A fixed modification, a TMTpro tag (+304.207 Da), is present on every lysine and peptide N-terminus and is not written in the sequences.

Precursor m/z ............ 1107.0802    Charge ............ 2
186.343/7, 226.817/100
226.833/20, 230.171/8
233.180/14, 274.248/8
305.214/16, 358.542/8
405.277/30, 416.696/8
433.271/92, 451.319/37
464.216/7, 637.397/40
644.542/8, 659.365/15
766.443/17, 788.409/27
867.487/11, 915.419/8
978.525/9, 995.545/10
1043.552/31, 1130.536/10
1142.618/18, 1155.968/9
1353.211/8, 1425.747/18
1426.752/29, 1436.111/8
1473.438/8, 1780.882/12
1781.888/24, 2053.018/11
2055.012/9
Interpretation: QPEEPWFQTEWK [0.99]
Elemental formula: C92[13C]14H151N19[15N]4O28
Precursor error: +0.4 ppm
Measured neutral mass: 2212.146 Da
Fragment matches: 451.319 is y1, 637.397 is y2, 766.443 is y3, 867.487 is y4, 995.545 is y5, 1142.618 is y6, 1425.747 is y8, 1780.882 is y11, 433.271 is b1, 659.365 is b3, 788.409 is b4, 978.525 is y5-NH3, 405.277 is a1, 305.214 is intact tag, 1426.752 is y8 13C, 1781.888 is y11 13C

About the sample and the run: The protein sample was treated with trypsin for digestion. Measurements were performed with Orbitrap Fusion Lumos as the instrument.